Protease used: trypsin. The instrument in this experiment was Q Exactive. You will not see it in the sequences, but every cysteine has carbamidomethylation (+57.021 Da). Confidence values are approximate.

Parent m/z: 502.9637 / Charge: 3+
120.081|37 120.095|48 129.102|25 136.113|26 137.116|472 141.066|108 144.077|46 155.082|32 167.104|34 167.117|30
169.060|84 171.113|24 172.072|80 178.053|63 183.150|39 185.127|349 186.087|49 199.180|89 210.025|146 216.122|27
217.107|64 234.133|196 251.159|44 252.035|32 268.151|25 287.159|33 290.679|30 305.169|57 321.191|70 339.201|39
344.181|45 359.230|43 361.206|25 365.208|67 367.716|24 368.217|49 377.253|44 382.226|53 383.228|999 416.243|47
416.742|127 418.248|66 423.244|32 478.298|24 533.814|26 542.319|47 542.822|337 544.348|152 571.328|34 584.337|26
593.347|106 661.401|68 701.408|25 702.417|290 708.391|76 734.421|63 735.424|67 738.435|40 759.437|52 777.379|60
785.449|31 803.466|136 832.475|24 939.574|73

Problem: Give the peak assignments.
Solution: 167.117 (y1-H2O), 169.060 (b2-NH3), 185.127 (y1), 186.087 (b2), 305.169 (b3-NH3), 377.253 (int(PLR[Label:13C(6)15N(4)])), 383.228 (y3), 423.244 (b4), 478.298 (int(TPLR[Label:13C(6)15N(4)])), 533.814 (y9-H2O++), 542.822 (y9++), 584.337 (y10-H2O++), 593.347 (y10++), 661.401 (y11++), 702.417 (int(PLR[Label:13C(6)15N(4)]PLD)), 708.391 (y6)

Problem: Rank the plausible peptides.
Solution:
1. ANK[Label:13C(6)15N(2)]TPLR[Label:13C(6)15N(4)]PLDPTR[Label:13C(6)15N(4)]: 99%

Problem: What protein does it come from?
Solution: Eukaryotic translation initiation factor 4 gamma 1 (EIF4G1, Q04637), residues 644 to 656.

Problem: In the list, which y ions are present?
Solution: y1, y3, y6, y9, y10 and y11.

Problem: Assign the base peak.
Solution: The peak at m/z 383.228 belongs to y3, i.e. the last 3 residues (PTR), charge 1+.